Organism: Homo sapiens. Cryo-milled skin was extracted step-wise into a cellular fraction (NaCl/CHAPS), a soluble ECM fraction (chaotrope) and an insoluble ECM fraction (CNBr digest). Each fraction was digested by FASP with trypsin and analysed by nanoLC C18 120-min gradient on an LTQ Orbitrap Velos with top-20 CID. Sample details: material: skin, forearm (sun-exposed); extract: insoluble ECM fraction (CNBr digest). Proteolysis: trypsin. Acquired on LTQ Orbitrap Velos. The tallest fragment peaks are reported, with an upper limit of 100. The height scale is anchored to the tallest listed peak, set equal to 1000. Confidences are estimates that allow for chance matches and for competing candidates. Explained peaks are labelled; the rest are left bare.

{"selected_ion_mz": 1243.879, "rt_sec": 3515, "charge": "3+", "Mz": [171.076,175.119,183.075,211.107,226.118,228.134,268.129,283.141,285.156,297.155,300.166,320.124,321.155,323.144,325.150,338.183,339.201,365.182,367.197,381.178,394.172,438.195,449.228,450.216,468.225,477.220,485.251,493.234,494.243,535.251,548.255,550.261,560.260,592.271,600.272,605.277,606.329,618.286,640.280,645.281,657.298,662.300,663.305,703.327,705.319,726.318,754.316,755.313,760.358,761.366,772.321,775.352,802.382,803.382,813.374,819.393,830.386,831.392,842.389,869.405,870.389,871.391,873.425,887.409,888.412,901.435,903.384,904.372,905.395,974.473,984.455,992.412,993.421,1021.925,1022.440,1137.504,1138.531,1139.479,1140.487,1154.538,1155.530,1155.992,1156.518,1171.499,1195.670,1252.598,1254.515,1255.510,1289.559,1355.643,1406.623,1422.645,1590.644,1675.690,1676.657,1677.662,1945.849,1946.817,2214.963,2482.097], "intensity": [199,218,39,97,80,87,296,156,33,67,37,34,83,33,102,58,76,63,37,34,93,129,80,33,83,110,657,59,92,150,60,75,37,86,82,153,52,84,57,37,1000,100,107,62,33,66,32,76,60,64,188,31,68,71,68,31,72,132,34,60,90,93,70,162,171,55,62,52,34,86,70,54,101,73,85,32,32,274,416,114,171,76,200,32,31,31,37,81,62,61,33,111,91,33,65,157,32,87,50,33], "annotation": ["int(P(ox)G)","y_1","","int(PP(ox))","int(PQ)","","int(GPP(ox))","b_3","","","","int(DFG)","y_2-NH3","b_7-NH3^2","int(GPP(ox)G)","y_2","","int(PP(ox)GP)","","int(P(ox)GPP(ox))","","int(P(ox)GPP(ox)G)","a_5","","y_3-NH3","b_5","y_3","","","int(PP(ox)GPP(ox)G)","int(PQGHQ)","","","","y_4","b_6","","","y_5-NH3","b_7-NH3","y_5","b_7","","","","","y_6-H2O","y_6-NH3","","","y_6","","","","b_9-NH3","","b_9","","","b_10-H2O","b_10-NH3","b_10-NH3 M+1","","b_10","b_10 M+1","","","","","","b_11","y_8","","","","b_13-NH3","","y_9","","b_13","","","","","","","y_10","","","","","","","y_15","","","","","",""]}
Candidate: GPQGHQGPAGPP(ox)GPP(ox)GPPGP(ox)P(ox)GVSGGGYDFGYDGDFYR (unlikely) / GPQGHQGPAGPP(ox)GP(ox)P(ox)GPPGPP(ox)GVSGGGYDFGYDGDFYR (unlikely) / GPQGHQGPAGPP(ox)GPP(ox)GPP(ox)GP(ox)PGVSGGGYDFGYDGDFYR (unlikely) / GPQGHQGPAGPP(ox)GP(ox)P(ox)GPP(ox)GPPGVSGGGYDFGYDGDFYR (unlikely)
Precursor neutral mass: 3728.615 Da